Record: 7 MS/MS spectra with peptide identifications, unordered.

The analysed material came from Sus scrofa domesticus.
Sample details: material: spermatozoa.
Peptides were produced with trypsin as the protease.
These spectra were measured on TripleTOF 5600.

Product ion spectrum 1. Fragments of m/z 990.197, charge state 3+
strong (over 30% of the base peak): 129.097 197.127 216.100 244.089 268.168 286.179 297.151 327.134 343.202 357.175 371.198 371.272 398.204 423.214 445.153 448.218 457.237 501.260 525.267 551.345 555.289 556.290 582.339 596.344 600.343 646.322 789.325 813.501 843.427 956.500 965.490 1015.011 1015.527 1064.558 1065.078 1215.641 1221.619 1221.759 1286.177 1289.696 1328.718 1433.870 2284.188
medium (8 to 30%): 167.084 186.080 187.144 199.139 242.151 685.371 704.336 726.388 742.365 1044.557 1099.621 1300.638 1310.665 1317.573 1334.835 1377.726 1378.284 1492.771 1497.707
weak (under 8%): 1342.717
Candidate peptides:
1) ITALQSAGVVVSMSPAQLGTTIYKEFEK	90%
What each peak is: 843.427 y6, 956.500 y7, 1215.641 y10, 1328.718 y11, 965.490 y17^2, 1015.011 y18^2, 1064.558 y19^2, 2284.188 y21, 1221.619 y23^2, 1377.726 y26^2, 286.179 b3, 197.127 b2-18, 268.168 b3-18, 596.344 b6-18, 187.144 a2, 216.100 int. SAG

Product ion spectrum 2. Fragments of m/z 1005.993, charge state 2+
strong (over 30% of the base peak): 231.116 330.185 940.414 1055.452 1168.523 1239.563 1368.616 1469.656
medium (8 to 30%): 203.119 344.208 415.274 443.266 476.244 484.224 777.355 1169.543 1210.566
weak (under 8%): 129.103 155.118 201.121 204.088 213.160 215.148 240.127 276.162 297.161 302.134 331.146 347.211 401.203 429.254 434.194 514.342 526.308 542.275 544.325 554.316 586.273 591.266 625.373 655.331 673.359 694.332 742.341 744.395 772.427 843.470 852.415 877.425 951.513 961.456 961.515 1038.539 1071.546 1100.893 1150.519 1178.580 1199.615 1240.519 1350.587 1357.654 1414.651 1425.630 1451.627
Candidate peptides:
1) VMVIVTEALDYWDEATR	99%
What each peak is: 276.162 y2, 476.244 y4, 591.266 y5, 777.355 y6, 940.414 y7, 1055.452 y8, 1168.523 y9, 1239.563 y10, 1368.616 y11, 1469.656 y12, 231.116 b2, 330.185 b3, 443.266 b4, 772.427 b7, 843.470 b8, 1150.519 y9-18, 1350.587 y11-18, 1451.627 y12-18, 625.373 b6-18, 203.119 a2, 415.274 a4, 201.121 int. VT, 213.160 int. VI, 302.134 int. TEA, 401.203 int. VTEA

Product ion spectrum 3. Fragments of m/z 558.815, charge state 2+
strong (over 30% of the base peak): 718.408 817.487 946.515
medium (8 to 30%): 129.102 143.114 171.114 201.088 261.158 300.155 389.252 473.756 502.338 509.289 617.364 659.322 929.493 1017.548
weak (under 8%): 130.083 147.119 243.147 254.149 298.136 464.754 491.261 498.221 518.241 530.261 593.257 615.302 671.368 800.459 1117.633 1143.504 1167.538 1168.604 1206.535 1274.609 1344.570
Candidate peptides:
1) VAEVTDIKNK	99%
What each peak is: 261.158 y2, 389.252 y3, 502.338 y4, 617.364 y5, 718.408 y6, 817.487 y7, 946.515 y8, 473.756 y8^2, 1017.548 y9, 509.289 y9^2, 171.114 b2, 300.155 b3, 615.302 b6, 129.102 y1-18, 243.147 y2-18, 800.459 y7-17, 929.493 y8-17, 464.754 y8-18^2, 201.088 int. AE

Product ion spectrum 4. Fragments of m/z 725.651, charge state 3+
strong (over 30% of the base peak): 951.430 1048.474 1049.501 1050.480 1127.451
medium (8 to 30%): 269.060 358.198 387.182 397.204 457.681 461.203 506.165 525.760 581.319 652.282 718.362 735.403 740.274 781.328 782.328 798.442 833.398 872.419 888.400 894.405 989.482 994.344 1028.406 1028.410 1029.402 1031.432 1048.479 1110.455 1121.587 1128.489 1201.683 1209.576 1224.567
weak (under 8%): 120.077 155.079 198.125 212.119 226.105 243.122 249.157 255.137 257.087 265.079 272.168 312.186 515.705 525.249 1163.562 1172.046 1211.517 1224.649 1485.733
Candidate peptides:
1) NPSGHC[Carbamidomethyl]LM[Oxidation]DVPGLEGC[Carbamidomethyl]YPR	90%
What each peak is: 272.168 y2, 652.282 y5, 781.328 y6, 894.405 y7, 951.430 y8, 1048.479 y9, 1127.451 b10, 782.328 b15-17^2, 397.204 int. PGLE

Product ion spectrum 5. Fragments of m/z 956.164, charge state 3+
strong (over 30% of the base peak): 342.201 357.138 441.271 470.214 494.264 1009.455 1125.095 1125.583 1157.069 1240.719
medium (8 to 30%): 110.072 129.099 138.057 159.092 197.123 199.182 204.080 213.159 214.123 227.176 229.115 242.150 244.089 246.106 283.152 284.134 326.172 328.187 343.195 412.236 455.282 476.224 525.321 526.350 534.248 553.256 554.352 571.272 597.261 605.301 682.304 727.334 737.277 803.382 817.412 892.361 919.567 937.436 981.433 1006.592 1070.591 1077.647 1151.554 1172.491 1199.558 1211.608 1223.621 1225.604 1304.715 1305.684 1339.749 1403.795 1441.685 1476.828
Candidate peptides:
1) ILDLVPWEDGSTHVYASPAILLPM[Oxidation]GR	90%
What each peak is: 476.224 y4, 1070.591 y10, 1304.715 y12, 1403.795 y13, 1157.069 y21^2, 227.176 b2, 342.201 b3, 455.282 b4, 554.352 b5, 1225.604 b11, 343.195 y6-17^2, 919.567 y9-64, 1476.828 y14-64, 199.182 a2, 246.106 int. GST, 328.187 int. DLV, 441.271 int. LDLV, 110.072 immonium H, 159.092 immonium W

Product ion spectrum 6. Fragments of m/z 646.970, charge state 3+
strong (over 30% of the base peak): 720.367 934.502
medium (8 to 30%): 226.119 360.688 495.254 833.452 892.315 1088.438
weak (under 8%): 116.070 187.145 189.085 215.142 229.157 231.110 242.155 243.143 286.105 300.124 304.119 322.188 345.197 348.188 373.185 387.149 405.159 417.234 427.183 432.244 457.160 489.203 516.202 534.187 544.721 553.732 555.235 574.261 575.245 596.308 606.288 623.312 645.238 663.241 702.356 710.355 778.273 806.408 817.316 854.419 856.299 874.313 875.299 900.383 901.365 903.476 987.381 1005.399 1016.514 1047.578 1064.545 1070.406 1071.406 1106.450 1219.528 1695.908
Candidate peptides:
1) STDTEEDNITLPQFSNK	99%
What each peak is: 348.188 y3, 495.254 y4, 623.312 y5, 720.367 y6, 360.688 y6^2, 833.452 y7, 417.234 y7^2, 934.502 y8, 1047.578 y9, 189.085 b2, 304.119 b3, 405.159 b4, 663.241 b6, 778.273 b7, 892.315 b8, 1005.399 b9, 1106.450 b10, 1219.528 b11, 243.143 y2-18, 606.288 y5-17, 702.356 y6-18, 286.105 b3-18, 387.149 b4-18, 516.202 b5-18, 645.238 b6-18, 874.313 b8-18, 875.299 b8-17, 987.381 b9-18, 1088.438 b10-18, 226.119 int. PQ, 373.185 int. PQF, 574.261 int. PQFSN

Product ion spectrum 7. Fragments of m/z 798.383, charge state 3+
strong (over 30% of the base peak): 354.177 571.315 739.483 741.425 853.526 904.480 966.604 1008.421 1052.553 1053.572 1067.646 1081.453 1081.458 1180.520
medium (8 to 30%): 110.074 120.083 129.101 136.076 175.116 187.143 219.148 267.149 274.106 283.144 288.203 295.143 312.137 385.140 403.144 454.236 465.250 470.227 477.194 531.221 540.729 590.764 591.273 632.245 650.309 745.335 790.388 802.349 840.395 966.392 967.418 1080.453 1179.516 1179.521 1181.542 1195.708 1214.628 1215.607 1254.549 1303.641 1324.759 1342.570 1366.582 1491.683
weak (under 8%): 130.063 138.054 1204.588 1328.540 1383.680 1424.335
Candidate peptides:
1) DSHHPASSFNVYFYGIPQGAKA	90%
What each peak is: 571.315 y6, 741.425 y8, 904.480 y9, 1214.628 y11, 966.392 b9, 1080.453 b10, 540.729 b10^2, 1179.516 b11, 1342.570 b12, 745.335 b13^2, 354.177 int. PQGA, 531.221 int. YFYG, 110.074 immonium H, 120.083 immonium F, 136.076 immonium Y